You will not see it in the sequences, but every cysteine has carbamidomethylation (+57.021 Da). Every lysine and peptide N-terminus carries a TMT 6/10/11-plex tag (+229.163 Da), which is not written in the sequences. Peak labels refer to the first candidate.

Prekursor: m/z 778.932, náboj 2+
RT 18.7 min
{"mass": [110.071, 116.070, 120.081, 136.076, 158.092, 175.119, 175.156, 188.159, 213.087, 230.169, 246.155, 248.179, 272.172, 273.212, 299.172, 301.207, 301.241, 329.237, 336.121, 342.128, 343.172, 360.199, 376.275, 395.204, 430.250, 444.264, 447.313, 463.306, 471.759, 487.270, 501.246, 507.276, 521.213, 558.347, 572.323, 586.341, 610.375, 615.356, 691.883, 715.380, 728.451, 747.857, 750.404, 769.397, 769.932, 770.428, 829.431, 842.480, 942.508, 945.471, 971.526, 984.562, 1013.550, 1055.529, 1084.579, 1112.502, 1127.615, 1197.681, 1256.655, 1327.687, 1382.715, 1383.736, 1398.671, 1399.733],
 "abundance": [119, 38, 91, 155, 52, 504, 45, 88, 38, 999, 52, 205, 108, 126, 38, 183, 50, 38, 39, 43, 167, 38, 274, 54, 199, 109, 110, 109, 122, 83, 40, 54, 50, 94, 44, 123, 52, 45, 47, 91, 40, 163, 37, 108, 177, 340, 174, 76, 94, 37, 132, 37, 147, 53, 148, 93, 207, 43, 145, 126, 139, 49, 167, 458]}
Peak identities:
  230.169 whole tag
  175.119 y1
  1127.615 y11
  430.250 b2
  301.207 b1
  769.932 parent-H2O^2
  829.431 b6
  343.172 y3-NH3
  1084.579 b9
  1013.550 b8
  1256.655 y12
  971.526 y9
  273.212 a1
  586.341 b4
  942.508 b7
  558.347 a4
  715.380 b5
  487.270 b3
  842.480 y8
  246.155 y2
  158.092 y1-NH3
  615.356 y6
  360.199 y3
  299.172 int NLA
Candidate peptides:
1) AEGVENLAAINAR (99%)
PTMs: only the fixed ones; Theoretical neutral mass: 1555.8521 Da; Cleavages seen: 12 of 12; Organism: Qipengyuania flava; Observed mass: 1555.849 Da; Peptide ends: one end was not made by the enzyme; Residues whose order the peaks leave open: none

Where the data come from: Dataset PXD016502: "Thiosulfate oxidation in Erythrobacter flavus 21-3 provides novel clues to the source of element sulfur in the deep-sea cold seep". The sample under study is from Qipengyuania flava. Recorded for this sample: strain: 21-3; genome: CP032228; material: cells; genotype: wild type; medium: 2216E marine broth in artificial seawater. Proteolytic enzyme: trypsin. Fragmentation was carried out by HCD, with Q Exactive Plus as the instrument.